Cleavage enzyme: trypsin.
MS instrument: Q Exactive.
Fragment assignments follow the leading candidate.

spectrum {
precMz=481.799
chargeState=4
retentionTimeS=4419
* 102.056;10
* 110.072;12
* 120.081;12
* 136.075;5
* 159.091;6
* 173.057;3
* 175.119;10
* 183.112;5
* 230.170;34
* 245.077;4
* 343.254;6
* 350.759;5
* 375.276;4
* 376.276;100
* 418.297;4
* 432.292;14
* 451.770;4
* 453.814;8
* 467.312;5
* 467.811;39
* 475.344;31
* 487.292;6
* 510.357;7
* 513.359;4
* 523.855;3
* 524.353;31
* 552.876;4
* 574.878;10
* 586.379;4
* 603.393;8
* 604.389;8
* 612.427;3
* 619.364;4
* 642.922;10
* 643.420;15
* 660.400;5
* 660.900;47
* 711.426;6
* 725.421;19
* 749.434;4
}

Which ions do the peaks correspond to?
y(1) (376.28), y(2) (475.34), y(3) (604.39), b(1) (343.25), b(2)²⁺ (350.76), b(3)²⁺ (432.29), b(4)²⁺ (467.81), b(5)²⁺ (524.35), b(6)²⁺ (574.88), b(7)²⁺ (603.39), b(8)²⁺ (660.90), b(9)²⁺ (725.42), y(3)-H2O (586.38), internal-GD (173.06), internal-DE (245.08), imm E (102.06), imm Y (136.08), tag ion (230.17)

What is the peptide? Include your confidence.
  [TMT6plex]-LK[TMT6plex]YALTGDEVK[TMT6plex]	confident, 99%

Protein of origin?
Small ribosomal subunit protein eS4 (Rps4x, P62702), residues 52 to 62 (shared; other genes: 1).